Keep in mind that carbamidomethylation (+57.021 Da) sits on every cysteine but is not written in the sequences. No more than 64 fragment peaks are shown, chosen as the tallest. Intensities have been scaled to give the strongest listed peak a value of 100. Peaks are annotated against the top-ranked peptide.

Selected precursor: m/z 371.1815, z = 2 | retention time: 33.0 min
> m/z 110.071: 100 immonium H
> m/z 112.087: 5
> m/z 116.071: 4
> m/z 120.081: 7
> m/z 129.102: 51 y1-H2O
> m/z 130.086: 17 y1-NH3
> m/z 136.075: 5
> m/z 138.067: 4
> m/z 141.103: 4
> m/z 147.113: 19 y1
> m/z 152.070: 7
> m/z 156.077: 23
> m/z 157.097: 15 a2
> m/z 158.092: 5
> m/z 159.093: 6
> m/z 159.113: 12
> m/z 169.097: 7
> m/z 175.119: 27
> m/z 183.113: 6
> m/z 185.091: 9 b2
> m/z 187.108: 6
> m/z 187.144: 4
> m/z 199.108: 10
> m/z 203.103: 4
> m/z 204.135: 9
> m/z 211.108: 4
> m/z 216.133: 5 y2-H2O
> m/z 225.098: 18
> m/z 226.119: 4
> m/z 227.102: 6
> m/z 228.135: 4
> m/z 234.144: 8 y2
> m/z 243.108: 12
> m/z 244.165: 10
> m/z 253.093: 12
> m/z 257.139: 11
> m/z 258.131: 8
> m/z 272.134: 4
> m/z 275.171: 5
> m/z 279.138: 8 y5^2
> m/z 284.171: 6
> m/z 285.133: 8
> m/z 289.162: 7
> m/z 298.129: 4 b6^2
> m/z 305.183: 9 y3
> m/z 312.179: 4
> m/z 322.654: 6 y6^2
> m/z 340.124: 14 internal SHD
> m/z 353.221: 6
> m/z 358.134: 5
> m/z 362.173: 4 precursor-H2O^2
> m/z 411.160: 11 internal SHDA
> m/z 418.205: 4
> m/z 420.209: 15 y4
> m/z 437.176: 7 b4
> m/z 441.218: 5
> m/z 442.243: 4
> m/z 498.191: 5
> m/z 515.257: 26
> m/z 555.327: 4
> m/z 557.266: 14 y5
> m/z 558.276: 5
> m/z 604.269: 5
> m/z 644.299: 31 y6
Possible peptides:
* PSHDASK (confidence 0.99)
Theoretical neutral mass: 740.3453 Da; Precursor error: +4.2 ppm; Matched intensity: 50%; Cleavages seen: 6 of 6; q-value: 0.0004

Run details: Organism of origin: Mus musculus. Enzyme used for proteolysis: trypsin. The instrument was Orbitrap Exploris 480, and the fragmentation method was HCD.